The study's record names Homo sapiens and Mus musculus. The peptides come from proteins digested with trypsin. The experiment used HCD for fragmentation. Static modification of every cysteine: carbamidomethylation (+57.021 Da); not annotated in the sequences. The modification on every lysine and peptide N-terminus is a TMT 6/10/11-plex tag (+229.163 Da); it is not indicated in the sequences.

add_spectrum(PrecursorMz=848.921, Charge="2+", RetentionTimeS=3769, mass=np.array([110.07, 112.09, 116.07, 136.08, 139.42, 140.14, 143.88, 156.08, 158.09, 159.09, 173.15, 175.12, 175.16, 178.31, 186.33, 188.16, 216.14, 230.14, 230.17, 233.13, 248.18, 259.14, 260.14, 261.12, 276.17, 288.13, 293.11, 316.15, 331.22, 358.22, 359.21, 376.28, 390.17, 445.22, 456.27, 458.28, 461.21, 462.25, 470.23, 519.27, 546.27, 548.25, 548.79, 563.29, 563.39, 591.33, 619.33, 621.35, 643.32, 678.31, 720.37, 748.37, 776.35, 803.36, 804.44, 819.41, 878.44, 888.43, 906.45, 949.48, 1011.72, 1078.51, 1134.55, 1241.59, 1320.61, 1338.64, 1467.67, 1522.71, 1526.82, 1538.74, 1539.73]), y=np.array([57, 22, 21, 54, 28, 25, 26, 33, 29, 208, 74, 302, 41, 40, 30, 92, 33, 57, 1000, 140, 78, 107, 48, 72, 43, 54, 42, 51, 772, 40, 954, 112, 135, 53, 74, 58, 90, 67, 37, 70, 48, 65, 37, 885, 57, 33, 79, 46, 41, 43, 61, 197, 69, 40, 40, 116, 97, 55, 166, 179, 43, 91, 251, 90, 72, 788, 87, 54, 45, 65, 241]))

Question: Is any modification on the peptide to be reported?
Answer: None to report.

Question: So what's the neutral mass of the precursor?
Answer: Using (m/z − 1.00728) × 2, the mass is 1695.827 Da.

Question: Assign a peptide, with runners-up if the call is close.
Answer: EPYEASLDTWTR [very strong]

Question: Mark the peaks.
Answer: y1+ 175.12; y2+ 276.17; y3+ 462.25; y4+ 563.29; y5+ 678.31; y7+ 878.44; y8+ 949.48; y9+ 1078.51; y10+ 1241.59; y11+ 1338.64; b1+ 359.21; b2+ 456.27; b3+ 619.33; b4+ 748.37; b5+ 819.41; b6+ 906.45; b8+ 1134.55; b11+ 1522.71; y1-NH3+ 158.09; y2-NH3+ 259.14; y3-NH3+ 445.22; y4-NH3+ 546.27; y11-H2O+ 1320.61; b6-H2O+ 888.43; a1+ 331.22; a3+ 591.33; PY-CO internal 233.13; TW-CO internal 260.14; PY internal 261.12; TW internal 288.13; YE internal 293.11; SLD internal 316.15; PYE internal 390.17; PYEA internal 461.21; Imm-R-NH3 112.09; Imm-Y 136.08; Imm-W 159.09; whole tag 230.17

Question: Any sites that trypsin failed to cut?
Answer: Zero missed sites.

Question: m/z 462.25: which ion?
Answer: The peak at m/z 462.25 is y3+: the last 3 residues (WTR), charge 1+.

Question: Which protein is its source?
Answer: Hormonally up-regulated neu tumor-associated kinase (Hunk, O88866, Mus musculus), residues 416 to 427.